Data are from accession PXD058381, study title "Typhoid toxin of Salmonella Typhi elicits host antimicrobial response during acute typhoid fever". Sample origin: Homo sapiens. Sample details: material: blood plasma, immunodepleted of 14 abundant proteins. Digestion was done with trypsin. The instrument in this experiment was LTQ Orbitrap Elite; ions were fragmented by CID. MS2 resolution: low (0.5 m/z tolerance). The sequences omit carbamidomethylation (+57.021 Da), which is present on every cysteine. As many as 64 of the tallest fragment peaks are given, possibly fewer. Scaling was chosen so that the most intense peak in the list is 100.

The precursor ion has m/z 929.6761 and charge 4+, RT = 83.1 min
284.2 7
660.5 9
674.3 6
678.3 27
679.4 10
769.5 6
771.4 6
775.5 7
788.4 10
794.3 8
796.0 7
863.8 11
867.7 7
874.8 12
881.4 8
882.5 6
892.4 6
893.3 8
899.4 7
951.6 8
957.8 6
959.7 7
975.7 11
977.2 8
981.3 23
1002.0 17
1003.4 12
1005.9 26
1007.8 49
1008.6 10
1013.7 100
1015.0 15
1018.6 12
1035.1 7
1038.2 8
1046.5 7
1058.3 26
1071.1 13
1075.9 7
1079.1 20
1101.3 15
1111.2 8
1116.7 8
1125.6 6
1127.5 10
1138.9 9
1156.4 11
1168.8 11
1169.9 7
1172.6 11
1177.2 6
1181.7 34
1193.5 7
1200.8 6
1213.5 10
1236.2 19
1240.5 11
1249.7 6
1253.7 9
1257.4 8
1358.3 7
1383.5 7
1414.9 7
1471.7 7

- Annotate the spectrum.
  674.3 -> y5, 788.4 -> y6 +N, 1003.4 -> y8 +SQ, 881.4 -> y14^2, 1005.9 -> y16^2 +TF, 1079.1 -> y17^2 +F, 981.3 -> y24^3, 1013.7 -> y25^3 +P, 678.3 -> b6, 775.5 -> b7 +P, 1116.7 -> b10 +PPF, 1213.5 -> b21^2, 1181.7 -> b30^3, 660.5 -> b6-H2O, 951.6 -> b9-H2O, 1007.8 -> y25-H2O^3 or y25-NH3^3, 679.4 -> b6 M+1

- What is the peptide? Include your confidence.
  ADKTYVPPPFSQDLFTFHADM(+15.99)CQSQNEELQR (99%)